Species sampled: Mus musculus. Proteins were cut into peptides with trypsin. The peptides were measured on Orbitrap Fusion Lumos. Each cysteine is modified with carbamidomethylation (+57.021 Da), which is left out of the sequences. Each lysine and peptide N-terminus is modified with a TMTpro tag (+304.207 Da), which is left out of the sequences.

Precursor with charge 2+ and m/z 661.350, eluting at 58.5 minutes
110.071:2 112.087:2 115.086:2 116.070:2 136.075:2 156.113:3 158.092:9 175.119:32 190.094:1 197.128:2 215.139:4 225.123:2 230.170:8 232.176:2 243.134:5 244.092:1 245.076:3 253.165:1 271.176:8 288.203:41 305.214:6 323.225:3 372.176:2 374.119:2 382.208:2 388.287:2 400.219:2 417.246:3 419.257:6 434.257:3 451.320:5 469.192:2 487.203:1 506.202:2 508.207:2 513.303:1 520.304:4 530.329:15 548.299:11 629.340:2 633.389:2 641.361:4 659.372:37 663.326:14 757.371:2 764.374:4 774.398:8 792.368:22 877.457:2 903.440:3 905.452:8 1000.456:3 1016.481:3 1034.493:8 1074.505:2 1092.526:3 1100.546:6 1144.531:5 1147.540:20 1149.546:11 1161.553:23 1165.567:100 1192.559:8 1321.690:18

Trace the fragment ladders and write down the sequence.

For precursor m/z 661.350 and charge 2+: neutral mass 1320.685 Da.

y series, reading in from the C-terminus, initial value water plus a proton (19.018):
y1 175.119: +156.101 = R
y2 288.203: +113.084 = L/I
y3 417.246: +129.043 = E
y4 530.329: +113.083 = L/I
y5 659.372: +129.043 = E
y6 774.398: +115.026 = D
y7 903.440: +129.042 = E
From the last y ion to the intact peptide (MH+): 418.25 = N with the terminal +304.21

Here is the b series, read from the N-terminus and starting from a proton (1.007):
b1 419.257: +418.250 = N with the terminal +304.21
b2 548.299: +129.042 = E
b3 663.326: +115.027 = D
b4 792.368: +129.042 = E
b5 905.452: +113.084 = L/I
b6 1034.493: +129.041 = E
End of the b ladder to MH+ - H2O: 269.19 = possibly L/I + R (order not shown)

Record: peptide NEDELELR, matched; mass 1320.685 Da, calculated. The steps do not tell L from I, so the letters chosen there are not shown by the ladders.

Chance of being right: 99%
Ions assigned: immonium R-NH3 = 112.087; y1-NH3 = 158.092; y1 = 175.119; int. EL-CO = 215.139; int. EL-H2O = 225.123; int. EL = 243.134; int. ED = 245.076; y2-NH3 = 271.176; y2 = 288.203; intact tag = 305.214; int. ELE = 372.176; int. EDE = 374.119; y3-NH3 = 400.219; y3 = 417.246; b1 = 419.257; int. EDEL = 487.203; y4-NH3 = 513.303; a2 = 520.304; y4 = 530.329; b2 = 548.299; y5-H2O = 641.361; y5 = 659.372; b3 = 663.326; y6-NH3 = 757.371; a4 = 764.374; y6 = 774.398; b4 = 792.368; a5 = 877.457; y7 = 903.440; b5 = 905.452; b6-H2O = 1016.481; b6 = 1034.493; parent = 1321.690